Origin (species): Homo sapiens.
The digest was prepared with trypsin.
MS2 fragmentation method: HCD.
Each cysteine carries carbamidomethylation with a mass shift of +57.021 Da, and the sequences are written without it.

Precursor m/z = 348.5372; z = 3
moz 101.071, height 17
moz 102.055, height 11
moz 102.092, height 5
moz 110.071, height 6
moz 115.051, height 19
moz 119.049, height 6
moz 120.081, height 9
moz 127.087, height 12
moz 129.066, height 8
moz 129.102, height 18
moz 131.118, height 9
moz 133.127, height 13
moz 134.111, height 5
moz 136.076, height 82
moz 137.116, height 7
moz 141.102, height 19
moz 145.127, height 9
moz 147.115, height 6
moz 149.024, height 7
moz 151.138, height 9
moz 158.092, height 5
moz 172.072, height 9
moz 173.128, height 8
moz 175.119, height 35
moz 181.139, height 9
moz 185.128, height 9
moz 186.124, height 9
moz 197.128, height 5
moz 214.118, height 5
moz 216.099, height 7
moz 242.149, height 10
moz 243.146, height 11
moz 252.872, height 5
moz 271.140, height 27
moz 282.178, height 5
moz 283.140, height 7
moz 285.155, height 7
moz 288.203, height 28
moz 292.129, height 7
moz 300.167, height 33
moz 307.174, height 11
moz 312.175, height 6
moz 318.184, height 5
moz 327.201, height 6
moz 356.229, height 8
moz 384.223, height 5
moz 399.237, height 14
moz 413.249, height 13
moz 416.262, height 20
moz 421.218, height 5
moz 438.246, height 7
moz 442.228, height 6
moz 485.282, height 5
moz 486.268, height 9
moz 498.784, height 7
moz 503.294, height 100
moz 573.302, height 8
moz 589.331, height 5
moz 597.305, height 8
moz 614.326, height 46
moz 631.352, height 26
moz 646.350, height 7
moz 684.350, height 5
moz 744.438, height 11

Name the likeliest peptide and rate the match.
(carb)-AGKLQSQLR
Est. probability: 99%

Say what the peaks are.
imm Q = 101.071, b1+ = 115.051, y1-NH3+ = 158.092, b2+ = 172.072, y1+ = 175.119, int GK = 186.124, int QS = 216.099, int LQ = 242.149, y4-H2O++ = 243.146, b3-NH3+ = 283.140, y2+ = 288.203, b3+ = 300.167, y5-H2O++ = 307.174, y3-NH3+ = 399.237, b4+ = 413.249, y3+ = 416.262, y4-H2O+ = 485.282, y4-NH3+ = 486.268, y4+ = 503.294, y5-NH3+ = 614.326, y5+ = 631.352, y6+ = 744.438

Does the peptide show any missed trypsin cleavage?
Count: 1. Location: after K3.

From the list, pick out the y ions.
y1, y2, y3, y4, y5 and y6.

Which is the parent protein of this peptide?
Protein MTSS 1 (MTSS1, O43312), residues 37 to 45.

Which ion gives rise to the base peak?
Ion y4+ is the peak at m/z 503.294: the last 4 residues (SQLR), charge 1+.